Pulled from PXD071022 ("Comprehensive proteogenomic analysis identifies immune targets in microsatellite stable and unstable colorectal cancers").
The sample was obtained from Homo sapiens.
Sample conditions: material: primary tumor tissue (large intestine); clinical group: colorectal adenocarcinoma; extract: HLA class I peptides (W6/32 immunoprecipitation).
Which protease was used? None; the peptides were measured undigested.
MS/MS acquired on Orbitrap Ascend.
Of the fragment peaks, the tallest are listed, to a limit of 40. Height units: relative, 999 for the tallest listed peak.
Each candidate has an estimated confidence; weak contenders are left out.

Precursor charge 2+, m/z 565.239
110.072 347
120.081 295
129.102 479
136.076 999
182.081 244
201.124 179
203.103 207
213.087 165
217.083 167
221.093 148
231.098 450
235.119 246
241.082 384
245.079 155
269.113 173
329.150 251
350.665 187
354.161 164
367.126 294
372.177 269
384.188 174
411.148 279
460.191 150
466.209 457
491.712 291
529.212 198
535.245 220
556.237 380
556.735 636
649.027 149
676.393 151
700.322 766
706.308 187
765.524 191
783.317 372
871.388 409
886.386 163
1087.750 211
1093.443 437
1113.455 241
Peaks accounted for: 329.150 [y2 +YF], 466.209 [y3 +H], 700.322 [y5 +PH], 350.665 [y5 2+], 871.388 [y7 +GN], 491.712 [y8-H2O 2+], 241.082 [b2-H2O], 783.317 [b7-H2O], 231.098 [a2], 556.237 [prec-H2O 2+], 235.119 [internal-PH], 372.177 [internal-PHH], 535.245 [internal-PHHY], 110.072 [imm H], 120.081 [imm F], 136.076 [imm Y]
Peptide: EEGNPHHYF, probability 95%
Modified residues: none
Intensity explained: 53%
Bonds covered: 4 of 8
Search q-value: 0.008
From protein: rRNA-processing protein UTP23 homolog (UTP23, Q9BRU9)
Location: 109-117
Neutral mass: 1128.463 Da